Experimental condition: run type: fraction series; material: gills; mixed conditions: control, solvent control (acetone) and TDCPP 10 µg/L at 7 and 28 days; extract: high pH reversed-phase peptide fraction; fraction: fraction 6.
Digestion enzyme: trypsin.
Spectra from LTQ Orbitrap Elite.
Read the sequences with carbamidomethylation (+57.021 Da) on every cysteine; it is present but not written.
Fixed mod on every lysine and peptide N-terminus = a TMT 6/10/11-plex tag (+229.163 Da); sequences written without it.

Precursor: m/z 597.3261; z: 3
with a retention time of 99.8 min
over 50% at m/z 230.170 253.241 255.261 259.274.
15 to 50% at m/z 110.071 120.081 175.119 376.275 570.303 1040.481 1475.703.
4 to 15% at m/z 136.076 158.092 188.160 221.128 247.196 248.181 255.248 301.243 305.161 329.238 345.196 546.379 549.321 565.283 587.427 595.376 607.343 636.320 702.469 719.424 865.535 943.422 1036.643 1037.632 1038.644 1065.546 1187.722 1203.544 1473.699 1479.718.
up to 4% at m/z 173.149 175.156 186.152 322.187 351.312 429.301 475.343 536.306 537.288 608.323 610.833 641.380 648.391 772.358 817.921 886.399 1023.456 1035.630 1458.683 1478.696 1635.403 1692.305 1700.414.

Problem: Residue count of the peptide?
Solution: The peptide has 11 residues.

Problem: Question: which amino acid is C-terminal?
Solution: Residue: arginine (R).

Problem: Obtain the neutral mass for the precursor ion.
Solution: That works out to 1788.956 Da: (m/z − 1.00728) × 3.

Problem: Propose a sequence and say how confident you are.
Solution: KYPGNSDFTFR (firm)

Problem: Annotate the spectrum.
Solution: immonium F (120.081), immonium Y (136.076), y1-NH3 (158.092), y1 (175.119), intact tag (230.170), y2-NH3 (305.161), y2 (322.187), y4 (570.303), b1 (587.427), b7^2+ (610.833), y6 (772.358), y7 (886.399), y8 (943.422), y9-NH3 (1023.456), y9 (1040.481), y10 (1203.544)

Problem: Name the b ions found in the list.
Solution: b1 and b7.

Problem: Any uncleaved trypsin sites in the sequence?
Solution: Yes: after K1 (1 in all).

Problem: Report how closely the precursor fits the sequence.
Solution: Theoretical m/z = 597.3261, thus error = 0.0 ppm.